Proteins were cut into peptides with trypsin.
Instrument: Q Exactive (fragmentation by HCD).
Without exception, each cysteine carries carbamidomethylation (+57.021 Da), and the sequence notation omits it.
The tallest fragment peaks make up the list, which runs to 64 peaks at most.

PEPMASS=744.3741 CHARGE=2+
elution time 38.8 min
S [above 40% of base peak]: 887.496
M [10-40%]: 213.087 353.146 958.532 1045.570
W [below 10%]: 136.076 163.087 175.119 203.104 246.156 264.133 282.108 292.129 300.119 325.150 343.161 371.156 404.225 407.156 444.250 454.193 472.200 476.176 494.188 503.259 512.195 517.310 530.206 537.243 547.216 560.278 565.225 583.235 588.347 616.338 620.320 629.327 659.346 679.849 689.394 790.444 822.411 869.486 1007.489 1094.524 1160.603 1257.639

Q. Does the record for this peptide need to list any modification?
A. Yes, report acetylation on the N-terminus.

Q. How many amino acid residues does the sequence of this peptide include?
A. 15 amino acid residues.

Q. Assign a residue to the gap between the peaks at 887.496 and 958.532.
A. A residue mass of 71.037, that of alanine (A), matches the observed gap of 71.036.

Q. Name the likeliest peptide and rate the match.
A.
1. [Acetyl]-STPDSAPTTAIGTAR, probability 99%

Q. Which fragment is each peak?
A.
- y_1+, 175.119
- a_2+, 203.104
- b_2-H2O+, 213.087
- y_2+, 246.156
- internal PDS-H2O, 282.108
- internal PDS, 300.119
- internal PDSA, 371.156
- y_4+, 404.225
- y_9++, 444.250
- b_5-H2O+, 512.195
- y_5+, 517.310
- b_5+, 530.206
- b_6-H2O+, 583.235
- y_6+, 588.347
- y_13-H2O++, 620.320
- y_13++, 629.327
- y_14++, 679.849
- y_7+, 689.394
- y_8+, 790.444
- y_9-H2O+, 869.486
- y_9+, 887.496
- y_10+, 958.532
- y_11+, 1045.570
- y_13+, 1257.639

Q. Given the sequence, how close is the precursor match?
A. +4.9 ppm, based on a calculated m/z of 744.3705.

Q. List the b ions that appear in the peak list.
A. b5.

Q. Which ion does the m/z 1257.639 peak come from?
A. It is y_13+ at m/z 1257.639: the last 13 residues (PDSAPTTAIGTAR), charge 1+.